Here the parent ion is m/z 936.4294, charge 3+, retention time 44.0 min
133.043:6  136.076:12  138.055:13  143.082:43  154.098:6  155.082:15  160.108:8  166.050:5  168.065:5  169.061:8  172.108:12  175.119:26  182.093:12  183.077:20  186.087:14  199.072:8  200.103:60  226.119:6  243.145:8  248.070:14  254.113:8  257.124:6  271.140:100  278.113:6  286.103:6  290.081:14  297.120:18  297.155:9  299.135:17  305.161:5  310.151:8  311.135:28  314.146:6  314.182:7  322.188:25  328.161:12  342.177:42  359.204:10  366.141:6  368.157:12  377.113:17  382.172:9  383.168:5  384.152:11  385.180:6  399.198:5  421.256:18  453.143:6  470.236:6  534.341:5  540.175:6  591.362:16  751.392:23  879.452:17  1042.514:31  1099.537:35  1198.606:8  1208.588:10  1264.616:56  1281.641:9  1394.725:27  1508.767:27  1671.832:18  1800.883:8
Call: (cam)-AAQAQGQSC(cam)EYNLMVGYQC(cam)GLVFR
How sure: 55%
Also possible: AAQAQGQSC(cam)EYNLM(cam)VGYQC(cam)GLVFR (5%); another sequence or form (40%)
Positional isomers that this scan does not fully resolve.
Labelled peaks (top candidate): 133.043 imm. C(cam), 136.076 imm. Y, 172.108 a2, 175.119 y1, 182.093 b2-18, 200.103 b2, 257.124 AQG internal, 271.140 AQA internal, 305.161 y2-17, 310.151 b3-18, 311.135 b3-17, 314.146 QGQ internal, 322.188 y2, 328.161 b3, 377.113 SC(cam)E internal, 382.172 b4-17, 385.180 QAQG internal, 399.198 b4, 421.256 y3, 453.143 C(cam)EY internal, 534.341 y4, 540.175 SC(cam)EY internal, 591.362 y5, 751.392 y6, 879.452 y7, 1042.514 y8, 1099.537 y9, 1198.606 y10

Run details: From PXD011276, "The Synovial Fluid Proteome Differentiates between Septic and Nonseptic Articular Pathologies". Biological source: Equus caballus. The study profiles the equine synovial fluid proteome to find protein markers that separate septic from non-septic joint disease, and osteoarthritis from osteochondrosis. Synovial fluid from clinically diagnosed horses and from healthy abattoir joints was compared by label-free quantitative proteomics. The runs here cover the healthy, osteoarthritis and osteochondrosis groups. Recorded for this sample: material: synovial fluid; health: healthy; collection: post mortem, abattoir; extract: ProteoMiner low-abundance protein enrichment, on-bead tryptic digest. Digestion protease: trypsin. Acquisition instrument: Q Exactive.